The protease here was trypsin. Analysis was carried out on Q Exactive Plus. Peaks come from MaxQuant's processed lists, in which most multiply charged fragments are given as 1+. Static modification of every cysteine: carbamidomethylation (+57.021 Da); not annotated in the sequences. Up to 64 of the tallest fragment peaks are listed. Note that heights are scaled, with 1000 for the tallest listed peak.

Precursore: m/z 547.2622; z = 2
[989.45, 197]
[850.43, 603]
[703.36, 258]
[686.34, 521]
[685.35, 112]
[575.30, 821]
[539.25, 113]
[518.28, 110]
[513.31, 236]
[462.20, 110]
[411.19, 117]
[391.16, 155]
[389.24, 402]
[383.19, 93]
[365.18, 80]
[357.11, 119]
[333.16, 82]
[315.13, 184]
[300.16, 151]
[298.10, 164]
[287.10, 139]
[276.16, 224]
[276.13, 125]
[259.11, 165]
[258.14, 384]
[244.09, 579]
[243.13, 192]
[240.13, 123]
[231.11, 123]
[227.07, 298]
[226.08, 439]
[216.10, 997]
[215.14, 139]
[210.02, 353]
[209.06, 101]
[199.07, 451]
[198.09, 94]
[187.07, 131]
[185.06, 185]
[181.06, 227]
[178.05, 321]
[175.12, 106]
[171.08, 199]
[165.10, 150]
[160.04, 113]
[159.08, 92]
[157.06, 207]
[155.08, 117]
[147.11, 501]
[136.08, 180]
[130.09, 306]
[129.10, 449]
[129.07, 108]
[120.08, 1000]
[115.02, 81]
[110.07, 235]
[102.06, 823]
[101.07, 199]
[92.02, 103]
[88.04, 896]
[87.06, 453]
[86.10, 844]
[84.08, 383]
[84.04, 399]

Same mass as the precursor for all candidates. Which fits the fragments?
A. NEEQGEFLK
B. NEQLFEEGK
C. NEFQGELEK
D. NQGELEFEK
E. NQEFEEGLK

C.

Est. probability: 99%
Marked peaks: 147.11: y1; 276.16: y2; 389.24: y3; 518.28: y4; 575.30: y5; 703.36: y6; 850.43: y7; 244.09: b2; 391.16: b3; 129.10: y1-H2O; 130.09: y1-NH3; 258.14: y2-H2O; 685.35: y6-H2O; 686.34: y6-NH3; 226.08: b2-H2O; 227.07: b2-NH3; 87.06: a1; 216.10: a2; 159.08: int(GE-CO); 187.07: int(GE); 215.14: int(EL-CO); 243.13: int(EL); 276.13: int(FQ); 300.16: int(GEL); 315.13: int(QGE); 333.16: int(FQG); 462.20: int(EFQG); 84.04: imm. E-H2O; 84.08: imm. K-NH3; 86.10: imm. L/I; 101.07: imm. Q; 102.06: imm. E; 120.08: imm. F